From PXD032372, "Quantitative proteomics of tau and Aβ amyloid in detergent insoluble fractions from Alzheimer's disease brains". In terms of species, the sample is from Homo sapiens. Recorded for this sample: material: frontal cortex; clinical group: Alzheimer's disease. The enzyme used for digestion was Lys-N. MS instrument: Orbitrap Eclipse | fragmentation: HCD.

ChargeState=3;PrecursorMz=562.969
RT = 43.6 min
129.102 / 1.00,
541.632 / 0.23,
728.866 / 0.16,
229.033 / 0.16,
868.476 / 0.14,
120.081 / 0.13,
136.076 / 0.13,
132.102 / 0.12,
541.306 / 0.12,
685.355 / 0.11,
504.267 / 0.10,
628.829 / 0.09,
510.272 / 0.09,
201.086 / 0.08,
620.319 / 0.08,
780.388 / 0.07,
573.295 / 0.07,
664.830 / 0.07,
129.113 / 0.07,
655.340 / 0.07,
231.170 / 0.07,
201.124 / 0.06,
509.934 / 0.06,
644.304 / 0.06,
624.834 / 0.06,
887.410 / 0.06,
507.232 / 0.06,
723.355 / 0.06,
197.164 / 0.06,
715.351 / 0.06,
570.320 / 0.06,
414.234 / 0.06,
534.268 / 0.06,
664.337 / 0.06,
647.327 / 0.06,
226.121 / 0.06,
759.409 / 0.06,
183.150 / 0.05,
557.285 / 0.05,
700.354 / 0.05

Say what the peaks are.
y1 (132.102), y2 (231.170), b4 (414.234), parent-NH3³⁺ (557.285), b6 (570.320), b12-NH3²⁺ (620.319), b12²⁺ (628.829), b13-H2O²⁺ (655.340), b13²⁺ (664.337), b7 (685.355), y14²⁺ (723.355), b14²⁺ (728.866)

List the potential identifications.
KLGDGVDKDEAKAEVL 0.99

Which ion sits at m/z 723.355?
The peak at m/z 723.355 is assigned to y14²⁺, which represents the last 14 residues (GDGVDKDEAKAEVL), charge 2+.

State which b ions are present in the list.
b4, b6, b7, b12, b13 and b14.

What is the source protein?
Cytochrome c oxidase assembly factor 7 (COA7, Q96BR5), residues 195 to 210.

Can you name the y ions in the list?
y1, y2 and y14.